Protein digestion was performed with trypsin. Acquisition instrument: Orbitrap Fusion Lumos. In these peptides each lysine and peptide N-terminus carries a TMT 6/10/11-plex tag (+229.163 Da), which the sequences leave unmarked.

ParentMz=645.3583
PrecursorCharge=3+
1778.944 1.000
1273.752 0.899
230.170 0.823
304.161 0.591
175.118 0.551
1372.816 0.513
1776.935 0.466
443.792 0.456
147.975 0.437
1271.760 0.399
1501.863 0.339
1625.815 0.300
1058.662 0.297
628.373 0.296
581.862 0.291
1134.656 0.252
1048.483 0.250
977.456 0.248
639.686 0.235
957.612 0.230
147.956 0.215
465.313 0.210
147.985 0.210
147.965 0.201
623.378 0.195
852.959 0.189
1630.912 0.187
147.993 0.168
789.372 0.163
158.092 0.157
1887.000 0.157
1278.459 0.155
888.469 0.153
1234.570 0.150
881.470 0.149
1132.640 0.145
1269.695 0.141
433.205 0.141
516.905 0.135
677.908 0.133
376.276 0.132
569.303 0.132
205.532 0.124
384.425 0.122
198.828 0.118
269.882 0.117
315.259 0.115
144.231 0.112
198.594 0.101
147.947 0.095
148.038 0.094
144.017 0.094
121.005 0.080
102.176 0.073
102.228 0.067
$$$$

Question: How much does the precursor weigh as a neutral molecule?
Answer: 1933.053 Da, found by subtracting 1.00728 from the m/z and multiplying the difference by 3.

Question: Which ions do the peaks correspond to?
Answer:
- y1, 175.118
- y2, 304.161
- y3, 433.205
- y6, 789.372
- y8, 977.456
- y9, 1048.483
- y11, 1234.570
- b4^2, 443.792
- b5, 957.612
- b6, 1058.662
- b8, 1273.752
- b9, 1372.816
- b10, 1501.863
- b11, 1630.912
- y1-17, 158.092
- b8-18^2, 628.373
- b9-18^2, 677.908
- a1, 315.259
- prec-17^3, 639.686
- whole tag, 230.170

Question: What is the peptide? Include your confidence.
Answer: {"IKGEATSQVEEER": "99%"}

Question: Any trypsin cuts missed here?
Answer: Missed after K2; count 1.

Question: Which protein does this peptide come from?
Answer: WASH complex subunit 2C (LOC119868814, A0A8C0Z721), residues 296 to 308 (other genes whose proteins hold it: 1).